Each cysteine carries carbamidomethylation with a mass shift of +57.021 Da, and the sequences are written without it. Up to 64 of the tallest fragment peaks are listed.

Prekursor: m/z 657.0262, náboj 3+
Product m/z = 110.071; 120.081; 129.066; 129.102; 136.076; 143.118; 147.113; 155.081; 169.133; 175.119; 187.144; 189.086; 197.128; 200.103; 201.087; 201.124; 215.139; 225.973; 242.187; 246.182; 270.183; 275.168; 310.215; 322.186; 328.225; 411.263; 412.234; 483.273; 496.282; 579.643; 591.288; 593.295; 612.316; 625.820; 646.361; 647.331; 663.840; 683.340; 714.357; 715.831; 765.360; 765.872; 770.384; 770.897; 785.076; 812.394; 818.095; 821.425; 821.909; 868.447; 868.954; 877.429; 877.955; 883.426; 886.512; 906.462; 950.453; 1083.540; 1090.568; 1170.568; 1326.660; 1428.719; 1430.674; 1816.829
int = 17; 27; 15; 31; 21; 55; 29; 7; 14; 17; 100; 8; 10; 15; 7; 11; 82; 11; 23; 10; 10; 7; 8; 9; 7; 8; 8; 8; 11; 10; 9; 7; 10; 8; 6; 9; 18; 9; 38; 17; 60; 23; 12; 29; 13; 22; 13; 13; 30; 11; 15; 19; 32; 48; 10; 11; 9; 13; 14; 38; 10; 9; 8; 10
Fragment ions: 147.113 (y1), 275.168 (y2), 412.234 (y3), 483.273 (y4), 612.316 (y5), 683.340 (y6), 812.394 (y7), 883.426 (y8), 1083.540 (y10), 1170.568 (y11), 1326.660 (y13), 663.840 (y13++), 714.357 (y14++), 770.897 (y15++), 821.425 (y16++), 877.955 (y17++), 215.139 (b2), 328.225 (b3), 886.512 (b9), 129.102 (y1-H2O), 868.954 (y17-H2O++), 197.128 (b2-H2O), 310.215 (b3-H2O), 411.263 (b4-H2O), 187.144 (a2), 189.086 (ST internal), 201.087 (AE internal), 201.124 (TV internal), 110.071 (imm. H)
Best hit: TLLTLTGVSTVAEAEAHQK
Estimated confidence: 99%
Formula: C85H145N23O30
Backbone bonds with an ion: 15 of 18
Measured neutral mass: 1968.057 Da

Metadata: The sample under study is from Scophthalmus maximus. Turbot were injected intraperitoneally with PBS, live Edwardsiella piscicida EIB202, or inactivated EIB202 to test how immune stimulation changes the liver lipid droplet proteome. Liver lipid droplets were isolated 48 hours after injection and analysed by label-free quantitative proteomics. Sample conditions: material: liver lipid droplets; time: 48 hours post-injection; treatment: PBS injection (control). Digestion protease: trypsin. MS/MS on Q Exactive HF, fragmentation by HCD.